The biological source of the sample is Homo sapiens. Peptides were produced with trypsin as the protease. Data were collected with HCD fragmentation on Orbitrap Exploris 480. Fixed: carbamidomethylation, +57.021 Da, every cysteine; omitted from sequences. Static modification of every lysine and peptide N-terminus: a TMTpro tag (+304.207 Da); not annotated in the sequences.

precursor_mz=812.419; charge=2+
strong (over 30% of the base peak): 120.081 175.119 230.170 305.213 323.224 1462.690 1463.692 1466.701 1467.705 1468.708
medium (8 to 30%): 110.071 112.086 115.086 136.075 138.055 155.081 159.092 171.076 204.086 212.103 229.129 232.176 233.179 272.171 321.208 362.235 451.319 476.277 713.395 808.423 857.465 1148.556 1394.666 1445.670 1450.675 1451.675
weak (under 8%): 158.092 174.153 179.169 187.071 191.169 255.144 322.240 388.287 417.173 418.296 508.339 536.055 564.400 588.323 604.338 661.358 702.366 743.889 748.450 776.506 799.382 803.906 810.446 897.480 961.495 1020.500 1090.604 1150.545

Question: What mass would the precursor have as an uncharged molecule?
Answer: 1622.823 Da, i.e. (m/z − 1.00728) × 2.

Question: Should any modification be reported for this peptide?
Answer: No.

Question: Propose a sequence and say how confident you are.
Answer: GNQGFNNNWLR
Match confidence: very high, 99%
Competing matches: -

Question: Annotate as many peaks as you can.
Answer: 112.086 -> Imm-R-NH3, 120.081 -> Imm-F, 158.092 -> y(1)-NH3, 159.092 -> Imm-W, 175.119 -> y(1), 305.213 -> cleaved tag, 362.235 -> b(1), 476.277 -> b(2), 588.323 -> y(4), 604.338 -> b(3), 661.358 -> b(4), 702.366 -> y(5), 799.382 -> y(6)-NH3, 803.906 -> prec-NH3++, 808.423 -> b(5), 1020.500 -> y(8), 1148.556 -> y(9), 1150.545 -> b(8)